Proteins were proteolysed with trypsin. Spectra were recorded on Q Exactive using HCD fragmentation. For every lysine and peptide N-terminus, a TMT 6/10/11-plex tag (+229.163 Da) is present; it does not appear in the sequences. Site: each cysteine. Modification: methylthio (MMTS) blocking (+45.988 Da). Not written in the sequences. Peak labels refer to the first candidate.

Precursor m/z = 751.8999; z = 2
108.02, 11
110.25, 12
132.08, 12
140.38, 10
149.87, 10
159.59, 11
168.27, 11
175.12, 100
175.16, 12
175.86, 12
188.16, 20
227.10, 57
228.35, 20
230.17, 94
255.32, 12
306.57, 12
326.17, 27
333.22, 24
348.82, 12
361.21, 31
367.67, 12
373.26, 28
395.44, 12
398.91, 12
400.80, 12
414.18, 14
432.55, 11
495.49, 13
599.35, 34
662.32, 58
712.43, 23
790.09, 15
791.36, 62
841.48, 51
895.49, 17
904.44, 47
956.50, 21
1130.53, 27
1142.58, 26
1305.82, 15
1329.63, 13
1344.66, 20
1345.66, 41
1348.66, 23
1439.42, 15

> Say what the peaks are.
175.12 y1
373.26 y3
599.35 y5
712.43 y6
841.48 y7
956.50 y8
1142.58 y9
361.21 b1
662.32 b3
791.36 b4
904.44 b5
1130.53 b7
333.22 a1
227.10 internal PE
326.17 internal PEV
230.17 intact tag

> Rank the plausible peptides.
MWDELPEVVR (0.99)

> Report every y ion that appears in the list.
y1, y3, y5, y6, y7, y8 and y9.

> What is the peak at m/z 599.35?
The ion observed at m/z 599.35 is y5. It represents the last 5 residues (PEVVR), charge 1+.

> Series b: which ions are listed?
b1, b3, b4, b5 and b7.